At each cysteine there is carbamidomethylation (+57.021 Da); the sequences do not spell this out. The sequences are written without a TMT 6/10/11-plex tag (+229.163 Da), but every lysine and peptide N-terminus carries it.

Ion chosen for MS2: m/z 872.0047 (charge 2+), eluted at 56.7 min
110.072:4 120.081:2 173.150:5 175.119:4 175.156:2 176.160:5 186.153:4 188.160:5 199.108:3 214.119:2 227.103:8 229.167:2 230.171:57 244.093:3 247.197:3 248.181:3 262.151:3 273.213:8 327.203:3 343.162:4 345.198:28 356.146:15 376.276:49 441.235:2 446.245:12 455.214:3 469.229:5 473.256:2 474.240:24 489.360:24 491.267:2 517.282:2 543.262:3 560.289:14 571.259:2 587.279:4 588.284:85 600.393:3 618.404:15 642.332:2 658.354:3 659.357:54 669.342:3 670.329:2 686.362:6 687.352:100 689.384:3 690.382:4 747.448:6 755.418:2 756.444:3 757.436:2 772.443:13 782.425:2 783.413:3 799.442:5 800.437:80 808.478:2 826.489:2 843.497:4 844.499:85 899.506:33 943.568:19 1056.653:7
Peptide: DENVIVPEEIK - very high, 99%
Modifications: only the fixed ones
Elemental formula: C72[13C]8H133N15[15N]2O25
Precursor error: +4.6 ppm
Matched intensity: 88%
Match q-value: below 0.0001
From protein: Titin (Ttn, A2ASS6)
Precursor neutral mass: 1741.995 Da
Fragment ions:
110.072 4 unknown
120.081 2 unknown
173.150 5 unknown
175.119 4 unknown
175.156 2 unknown
176.160 5 unknown
186.153 4 unknown
188.160 5 unknown
199.108 3 internal PE-CO
214.119 2 internal NV
227.103 8 internal PE
229.167 2 unknown
230.171 57 whole tag
244.093 3 internal EN
247.197 3 unknown
248.181 3 unknown
262.151 3 unknown
273.213 8 unknown
327.203 3 internal NVI
343.162 4 internal ENV
345.198 28 b1
356.146 15 internal PEE
376.276 49 y1
441.235 2 unknown
446.245 12 a2
455.214 3 internal VPEE
469.229 5 internal PEEI
473.256 2 unknown
474.240 24 b2
489.360 24 y2
491.267 2 unknown
517.282 2 unknown
543.262 3 unknown
560.289 14 a3
571.259 2 b3-NH3
587.279 4 unknown
588.284 85 b3
600.393 3 y3-H2O
618.404 15 y3
642.332 2 unknown
658.354 3 unknown
659.357 54 a4
669.342 3 b4-H2O
670.329 2 b4-NH3
686.362 6 unknown
687.352 100 b4
689.384 3 unknown
690.382 4 unknown
747.448 6 y4
755.418 2 unknown
756.444 3 unknown
757.436 2 unknown
772.443 13 a5
782.425 2 b5-H2O
783.413 3 b5-NH3
799.442 5 unknown
800.437 80 b5
808.478 2 unknown
826.489 2 y5-H2O
843.497 4 unknown
844.499 85 y5
899.506 33 b6
943.568 19 y6
1056.653 7 y7

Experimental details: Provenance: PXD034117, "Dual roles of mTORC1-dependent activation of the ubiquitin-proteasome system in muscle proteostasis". Taxonomy: Mus musculus. Recorded for this sample: material: skeletal muscle. enzyme=trypsin. Acquisition instrument: Q Exactive HF.